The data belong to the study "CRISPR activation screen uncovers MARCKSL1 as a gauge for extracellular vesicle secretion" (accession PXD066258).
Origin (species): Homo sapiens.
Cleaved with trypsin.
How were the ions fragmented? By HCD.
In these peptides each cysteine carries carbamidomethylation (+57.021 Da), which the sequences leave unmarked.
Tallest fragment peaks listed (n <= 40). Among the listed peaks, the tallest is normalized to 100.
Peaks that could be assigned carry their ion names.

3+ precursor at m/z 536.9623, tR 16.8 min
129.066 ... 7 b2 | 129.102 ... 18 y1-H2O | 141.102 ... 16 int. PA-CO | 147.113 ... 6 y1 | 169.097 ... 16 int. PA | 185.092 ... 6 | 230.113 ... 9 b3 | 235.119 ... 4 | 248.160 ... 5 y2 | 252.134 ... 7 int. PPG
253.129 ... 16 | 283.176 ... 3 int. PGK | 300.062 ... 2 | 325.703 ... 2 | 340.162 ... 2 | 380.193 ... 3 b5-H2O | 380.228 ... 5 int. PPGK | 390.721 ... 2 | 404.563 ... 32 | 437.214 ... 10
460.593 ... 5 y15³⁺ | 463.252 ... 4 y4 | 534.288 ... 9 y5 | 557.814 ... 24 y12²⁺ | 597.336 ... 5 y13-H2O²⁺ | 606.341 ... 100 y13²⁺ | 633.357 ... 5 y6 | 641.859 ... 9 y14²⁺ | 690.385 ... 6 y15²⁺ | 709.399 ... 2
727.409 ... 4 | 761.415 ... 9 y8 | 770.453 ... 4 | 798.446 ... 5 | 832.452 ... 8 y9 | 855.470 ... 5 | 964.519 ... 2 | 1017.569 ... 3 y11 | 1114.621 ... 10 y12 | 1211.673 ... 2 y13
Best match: GATPAPPGKAGAVASQTK
Posterior probability: 99%
Monoisotopic mass: 1607.8631 Da
Mass error: +1.2 ppm
Share of listed intensity explained: 75%
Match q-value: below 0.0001
Protein match: Treacle protein (TCOF1, Q13428)
Protein positions: 314-331
Taxon: Homo sapiens
Precursor neutral mass: 1607.865 Da
Stretches of unproven order: G1-A2, G8-K9, G11-A12, S15-Q16